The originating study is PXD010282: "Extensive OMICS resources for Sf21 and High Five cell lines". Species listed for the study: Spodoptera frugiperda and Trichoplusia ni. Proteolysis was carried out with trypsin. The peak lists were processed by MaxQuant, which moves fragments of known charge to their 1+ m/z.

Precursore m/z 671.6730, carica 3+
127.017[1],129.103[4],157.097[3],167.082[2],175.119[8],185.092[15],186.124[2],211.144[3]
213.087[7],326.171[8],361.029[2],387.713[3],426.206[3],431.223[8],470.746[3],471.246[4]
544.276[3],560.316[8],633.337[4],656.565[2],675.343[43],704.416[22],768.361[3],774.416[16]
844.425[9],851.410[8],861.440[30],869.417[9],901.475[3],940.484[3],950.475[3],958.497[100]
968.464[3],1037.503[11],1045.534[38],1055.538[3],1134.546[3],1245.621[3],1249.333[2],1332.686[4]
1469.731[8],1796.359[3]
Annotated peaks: y1 at 175.119; y4 at 560.316; y5 at 675.343; y6 at 774.416; y6^2 at 387.713; y7 at 861.440; y7^2 at 431.223; y8 at 958.497; y9 at 1045.534; y11 at 1245.621; y12 at 1332.686; y13 at 1469.731; y15^2 at 844.425; b2 at 213.087; b3 at 326.171; b5 at 544.276; b7 at 768.361; b8 at 869.417; y8-18 at 940.484; y8-18^2 at 470.746; y8-17^2 at 471.246; b8-18 at 851.410; b8-18^2 at 426.206; b9-18 at 950.475; b10-18 at 1037.503; b11-18 at 1134.546; a2 at 185.092; int PL at 211.144
Best candidate: DPLFAHSTVSPSVDEQKR
Chance of being right: 99%
Monoisotopic mass: 2011.9963 Da
Bond coverage: 13 of 17
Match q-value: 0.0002